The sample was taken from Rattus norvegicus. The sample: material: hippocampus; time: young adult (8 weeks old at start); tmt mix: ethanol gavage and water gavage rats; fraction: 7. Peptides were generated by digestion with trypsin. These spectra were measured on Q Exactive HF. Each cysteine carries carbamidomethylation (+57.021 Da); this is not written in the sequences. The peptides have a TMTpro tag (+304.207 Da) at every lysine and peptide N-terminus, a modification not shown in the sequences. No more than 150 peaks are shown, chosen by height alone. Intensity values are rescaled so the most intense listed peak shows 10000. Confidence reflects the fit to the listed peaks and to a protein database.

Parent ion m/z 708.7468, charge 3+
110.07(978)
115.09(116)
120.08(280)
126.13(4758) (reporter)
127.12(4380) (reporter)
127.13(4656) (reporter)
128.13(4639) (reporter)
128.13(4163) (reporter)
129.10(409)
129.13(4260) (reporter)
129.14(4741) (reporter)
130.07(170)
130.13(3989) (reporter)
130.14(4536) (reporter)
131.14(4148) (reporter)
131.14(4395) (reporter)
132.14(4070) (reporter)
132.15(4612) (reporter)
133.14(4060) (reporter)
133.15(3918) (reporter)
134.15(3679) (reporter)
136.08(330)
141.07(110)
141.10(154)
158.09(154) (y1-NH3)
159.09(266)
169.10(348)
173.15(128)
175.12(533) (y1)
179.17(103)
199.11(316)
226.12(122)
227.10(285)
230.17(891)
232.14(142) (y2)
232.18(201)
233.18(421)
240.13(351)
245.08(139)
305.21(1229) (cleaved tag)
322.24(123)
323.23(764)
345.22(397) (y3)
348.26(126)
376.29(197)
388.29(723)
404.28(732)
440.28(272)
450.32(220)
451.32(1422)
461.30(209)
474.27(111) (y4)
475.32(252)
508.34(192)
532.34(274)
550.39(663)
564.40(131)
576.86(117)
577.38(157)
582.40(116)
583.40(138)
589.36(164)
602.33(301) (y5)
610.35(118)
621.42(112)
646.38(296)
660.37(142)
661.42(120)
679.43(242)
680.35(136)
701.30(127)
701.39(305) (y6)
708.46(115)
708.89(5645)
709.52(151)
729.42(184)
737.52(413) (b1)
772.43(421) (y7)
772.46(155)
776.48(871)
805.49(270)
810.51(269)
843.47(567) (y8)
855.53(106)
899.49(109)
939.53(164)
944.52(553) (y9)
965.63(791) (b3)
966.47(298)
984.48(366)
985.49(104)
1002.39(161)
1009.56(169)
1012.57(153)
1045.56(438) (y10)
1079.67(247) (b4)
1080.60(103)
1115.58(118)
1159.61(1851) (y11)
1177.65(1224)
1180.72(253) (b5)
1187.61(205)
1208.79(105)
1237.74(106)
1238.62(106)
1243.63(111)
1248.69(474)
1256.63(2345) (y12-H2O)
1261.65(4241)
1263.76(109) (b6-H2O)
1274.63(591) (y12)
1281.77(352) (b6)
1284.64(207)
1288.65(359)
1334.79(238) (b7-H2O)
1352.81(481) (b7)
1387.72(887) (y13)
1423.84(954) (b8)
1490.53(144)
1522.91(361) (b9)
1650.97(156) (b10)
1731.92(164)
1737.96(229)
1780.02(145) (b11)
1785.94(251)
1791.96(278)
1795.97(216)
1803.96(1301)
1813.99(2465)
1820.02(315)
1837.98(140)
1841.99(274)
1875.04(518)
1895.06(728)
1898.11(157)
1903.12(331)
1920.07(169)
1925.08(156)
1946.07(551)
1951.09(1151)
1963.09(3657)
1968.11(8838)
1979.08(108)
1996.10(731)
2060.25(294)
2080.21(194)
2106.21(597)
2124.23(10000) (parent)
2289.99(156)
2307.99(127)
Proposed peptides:
1) KLDNTTAAVQELGR - 0.99
PTMs: only the fixed ones
Elemental formula: C79[13C]14H160N22[15N]4O29
Mass error: -0.5 ppm
Explained intensity: 63%
Observed mass: 2123.219 Da